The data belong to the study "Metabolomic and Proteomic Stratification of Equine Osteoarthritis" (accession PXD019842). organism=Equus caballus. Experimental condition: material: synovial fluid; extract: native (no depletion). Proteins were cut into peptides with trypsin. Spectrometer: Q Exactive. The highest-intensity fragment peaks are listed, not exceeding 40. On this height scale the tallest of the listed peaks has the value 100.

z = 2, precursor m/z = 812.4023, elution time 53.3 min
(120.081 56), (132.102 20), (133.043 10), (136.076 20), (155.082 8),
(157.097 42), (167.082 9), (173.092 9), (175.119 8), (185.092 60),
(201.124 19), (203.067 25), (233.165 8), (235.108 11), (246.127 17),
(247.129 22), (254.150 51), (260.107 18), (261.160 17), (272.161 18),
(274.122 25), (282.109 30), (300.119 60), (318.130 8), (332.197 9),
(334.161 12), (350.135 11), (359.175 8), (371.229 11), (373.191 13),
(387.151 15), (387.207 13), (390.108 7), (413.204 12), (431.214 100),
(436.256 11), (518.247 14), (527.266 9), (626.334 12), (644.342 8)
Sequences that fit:
- ATVVC(cam)LISDFSPSDL, 0.99
Modified residues: carbamidomethylation on C5
Chemical formula: C71H114N16O25S
Calculated mass: 1622.7862 Da
Precursor error: +2.4 ppm
Share of listed intensity explained: 88%
Backbone bonds with an ion: 9 of 14
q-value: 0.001
Neutral mass: 1622.790 Da
Peak assignments:
- 120.081: imm(F)
- 132.102: y1+
- 133.043: imm(C(cam))
- 155.082: b2-H2O+
- 157.097: internal SP-CO
- 167.082: internal SP-H2O
- 173.092: b2+
- 185.092: internal SP
- 201.124: internal TV
- 203.067: internal SD
- 235.108: internal FS
- 246.127: internal C(cam)L-CO
- 247.129: y2+
- 254.150: b3-H2O+
- 260.107: internal VC(cam)
- 272.161: b3+
- 274.122: internal C(cam)L
- 282.109: internal PSD-H2O
- 300.119: internal PSD
- 334.161: y3+
- 350.135: internal SDF
- 359.175: internal VVC(cam)
- 371.229: b4+
- 373.191: internal VC(cam)L
- 387.151: internal SPSD
- 387.207: internal C(cam)LI
- 413.204: y4-H2O+
- 431.214: y4+
- 518.247: y5+
- 626.334: b6-H2O+
- 644.342: b6+